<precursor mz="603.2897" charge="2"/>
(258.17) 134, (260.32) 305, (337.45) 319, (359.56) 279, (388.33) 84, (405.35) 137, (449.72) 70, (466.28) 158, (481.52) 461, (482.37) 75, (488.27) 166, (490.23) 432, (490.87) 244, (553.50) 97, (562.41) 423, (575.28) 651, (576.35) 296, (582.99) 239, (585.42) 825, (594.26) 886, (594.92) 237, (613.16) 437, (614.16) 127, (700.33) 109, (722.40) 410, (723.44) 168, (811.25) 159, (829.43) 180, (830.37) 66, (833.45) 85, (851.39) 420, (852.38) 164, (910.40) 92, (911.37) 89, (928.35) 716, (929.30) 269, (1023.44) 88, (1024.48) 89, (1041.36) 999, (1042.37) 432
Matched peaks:
260.32 → y2+
466.28 → b4-H2O+
488.27 → y4+
490.23 → y8++
575.28 → y5+
576.35 → y5+ isotope
594.26 → precursor-H2O++
700.33 → b6-H2O+
722.40 → y6+
723.44 → y6+ isotope
833.45 → y7-H2O+
851.39 → y7+
852.38 → y7+ isotope
928.35 → b8-H2O+
929.30 → b8-H2O+ isotope
What it could be:
1. EPQEM(ox)SEVIK | firm
PTMs: oxidation on M5; Formula: C50H84N12O20S; Matched intensity: 45%; Bonds covered: 6 of 9; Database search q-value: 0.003; From protein: NAD(P)H-quinone oxidoreductase subunit 2 (ndhB, P72714); Order not fixed by the main ion series: E1-P2, E7-V8, I9-K10

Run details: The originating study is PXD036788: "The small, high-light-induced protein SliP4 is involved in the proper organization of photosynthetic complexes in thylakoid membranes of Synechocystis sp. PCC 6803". The biological source of the sample is Synechocystis sp. PCC 6803. The proteins were cleaved with trypsin. Measured on LTQ Orbitrap Velos. Fragment masses are of low resolution, good to about 0.5 m/z.